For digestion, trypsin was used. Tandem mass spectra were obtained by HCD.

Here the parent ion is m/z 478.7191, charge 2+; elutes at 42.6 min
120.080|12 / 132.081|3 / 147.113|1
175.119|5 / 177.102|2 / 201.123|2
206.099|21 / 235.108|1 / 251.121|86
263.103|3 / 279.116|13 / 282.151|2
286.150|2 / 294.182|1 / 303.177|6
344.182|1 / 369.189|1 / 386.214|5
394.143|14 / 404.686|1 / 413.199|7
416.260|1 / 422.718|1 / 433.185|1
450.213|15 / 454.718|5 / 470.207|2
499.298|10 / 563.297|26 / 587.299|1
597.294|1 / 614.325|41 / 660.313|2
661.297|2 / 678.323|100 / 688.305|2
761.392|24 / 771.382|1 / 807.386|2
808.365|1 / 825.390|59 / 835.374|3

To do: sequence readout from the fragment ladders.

The precursor is at m/z 478.7191, its charge is 2+, and its neutral mass is 955.424 Da.

Start at 19.018 (water plus a proton) and follow the y series from the C-terminus:
y1 175.119: +156.101 = R
y2 303.177: +128.058 = Q
y3 450.213: +147.036 = M(+15.99)
y4 563.297: +113.084 = L/I
y5 678.323: +115.026 = D
y6 825.390: +147.067 = F
What remains between the final y ion and the whole peptide (MH+)? 131.04 = M

The b-ion series, read from the N-terminus, with a start of 1.007 (one proton):
b2 279.116: +278.109 = tentatively D + Y, or F + M, order unknown
b3 394.143: +115.027 = D

The peptide MFDIM[+15.9949]QR is the match, with a theoretical mass of 955.426 Da. The steps do not tell L from I, so the letters chosen there are not shown by the ladders.

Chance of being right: 0.99
Ion assignments:
- imm F, 120.080
- y1, 175.119
- internal-FD-CO, 235.108
- a2, 251.121
- internal-FD, 263.103
- b2, 279.116
- y4 2+, 282.151
- y2-NH3, 286.150
- y2, 303.177
- y3-CH4SO, 386.214
- b3, 394.143
- y6-NH3 2+, 404.686
- y6 2+, 413.199
- y3-NH3, 433.185
- y3, 450.213
- prec-NH3 2+, 470.207
- y4-CH4SO, 499.298
- y4, 563.297
- y5-CH4SO, 614.325
- y5-H2O, 660.313
- y5-NH3, 661.297
- y5, 678.323
- y6-CH4SO, 761.392
- y6-H2O, 807.386
- y6-NH3, 808.365
- y6, 825.390